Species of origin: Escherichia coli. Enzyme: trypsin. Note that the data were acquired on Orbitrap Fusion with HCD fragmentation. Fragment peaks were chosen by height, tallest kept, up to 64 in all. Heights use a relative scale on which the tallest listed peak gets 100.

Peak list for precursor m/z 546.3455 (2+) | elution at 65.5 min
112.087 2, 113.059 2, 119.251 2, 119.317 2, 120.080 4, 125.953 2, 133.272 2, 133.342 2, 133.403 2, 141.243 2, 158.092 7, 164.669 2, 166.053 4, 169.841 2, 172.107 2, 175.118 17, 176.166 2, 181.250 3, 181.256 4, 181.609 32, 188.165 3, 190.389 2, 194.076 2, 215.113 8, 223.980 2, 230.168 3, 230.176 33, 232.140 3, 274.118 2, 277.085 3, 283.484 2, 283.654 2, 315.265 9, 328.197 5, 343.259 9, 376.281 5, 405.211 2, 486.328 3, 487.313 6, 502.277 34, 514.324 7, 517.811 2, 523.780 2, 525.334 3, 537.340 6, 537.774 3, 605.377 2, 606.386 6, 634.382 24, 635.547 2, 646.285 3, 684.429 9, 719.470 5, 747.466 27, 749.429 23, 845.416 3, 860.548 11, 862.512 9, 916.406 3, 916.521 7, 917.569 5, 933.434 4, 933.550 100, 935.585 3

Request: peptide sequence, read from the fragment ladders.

The precursor at m/z 546.3455, charge 2+, has a neutral mass of 1090.676 Da.

Here is the y series, read from the C-terminus and starting from water plus a proton (19.018):
y1 175.118: +156.100 = R
y2 232.140: +57.022 = G
y? 605.377: +373.237 = an unread stretch
y? 749.429: +144.052 = tentatively G + S, order unknown
The last y ion falls 342.25 short of MH+, which corresponds to L/I with the terminal +229.16

The b-ion series, read from the N-terminus, with a start of 1.007 (one proton):
b1 343.259: +342.252 = L/I with the terminal +229.16
b3 487.313: +144.054 = tentatively G + S, order unknown
b4 634.382: +147.069 = F
b5 747.466: +113.084 = L/I
b6 860.548: +113.082 = L/I
b7 917.569: +57.021 = G
From the last b ion to the whole peptide (MH+, less water): 156.10 = R

What the steps support is (tmt)-L<144.054>FLLGR; they leave the rest open. L = Leu or Ile.

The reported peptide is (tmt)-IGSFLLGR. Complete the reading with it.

Gap 144.054 -> GS (144.053)
Whole peptide: calculated 1090.670 Da, measured 1090.676.

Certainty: confident
Assignments: 112.09: immonium R-NH3, 120.08: immonium F, 158.09: y1-NH3, 175.12: y1, 215.11: y2-NH3, 232.14: y2, 315.27: a1, 328.20: y3-NH3, 343.26: b1, 487.31: b3, 537.34: p-H2O++, 605.38: y5, 606.39: a4, 634.38: b4, 719.47: a5, 747.47: b5, 749.43: y7, 860.55: b6, 917.57: b7